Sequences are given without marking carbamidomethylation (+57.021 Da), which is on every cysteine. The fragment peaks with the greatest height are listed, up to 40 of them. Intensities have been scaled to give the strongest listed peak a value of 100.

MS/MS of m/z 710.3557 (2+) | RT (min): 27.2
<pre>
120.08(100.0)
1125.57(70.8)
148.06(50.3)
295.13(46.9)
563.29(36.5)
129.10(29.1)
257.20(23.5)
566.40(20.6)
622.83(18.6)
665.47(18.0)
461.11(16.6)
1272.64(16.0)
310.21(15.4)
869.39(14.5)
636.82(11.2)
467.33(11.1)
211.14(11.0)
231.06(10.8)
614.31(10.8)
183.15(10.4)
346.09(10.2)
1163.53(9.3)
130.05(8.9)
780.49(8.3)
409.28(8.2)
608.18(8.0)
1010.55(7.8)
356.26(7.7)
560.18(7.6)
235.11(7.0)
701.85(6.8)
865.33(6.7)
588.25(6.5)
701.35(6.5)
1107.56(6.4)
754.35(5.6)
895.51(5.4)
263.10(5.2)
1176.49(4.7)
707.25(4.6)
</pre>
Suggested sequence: KKPIVVDDDDFE
Reliability: confident
Modifications: none; Elemental formula: C63H98N14O23; Calculated mass: 1418.6929 Da; Precursor error: +2.8 ppm; Intensity explained: 80%; Backbone bonds with an ion: 9 of 11; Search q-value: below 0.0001; Source protein: Mitotic chromosome and X-chromosome-associated protein mix-1 (mix-1, Q09591); Protein's organism: Caenorhabditis elegans; Order taken from the database: P3-I4
Peaks accounted for: y1 = 148.06 | y2 = 295.13 | b2 = 257.20 | b4 = 467.33 | b5 = 566.40 | b6 = 665.47 | b7 = 780.49 | b8 = 895.51 | b9 = 1010.55 | b10 = 1125.57 | b10++ = 563.29 | b11 = 1272.64 | b11++ = 636.82 | y1-H2O = 130.05 | b10-H2O = 1107.56 | precursor-H2O++ = 701.35 | int PI-CO = 183.15 | int PI = 211.14 | int DD = 231.06 | int DF-CO = 235.11 | int DF = 263.10 | int PIV = 310.21 | int DDD = 346.09 | int PIVV = 409.28 | int DDDD = 461.11 | imm F = 120.08 | precursor-H2O++ isotope = 701.85

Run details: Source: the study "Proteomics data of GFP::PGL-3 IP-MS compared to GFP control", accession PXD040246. Source organism: Caenorhabditis elegans. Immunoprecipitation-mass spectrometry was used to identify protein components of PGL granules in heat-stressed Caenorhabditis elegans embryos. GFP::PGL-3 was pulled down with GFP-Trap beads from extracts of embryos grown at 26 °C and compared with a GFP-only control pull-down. Sample conditions: material: embryos; treatment: heat stress (26 °C); extract: GFP-Trap immunoprecipitation. Peptides were generated by digestion with trypsin. Acquisition details: instrument Orbitrap Exploris 480, fragmentation HCD.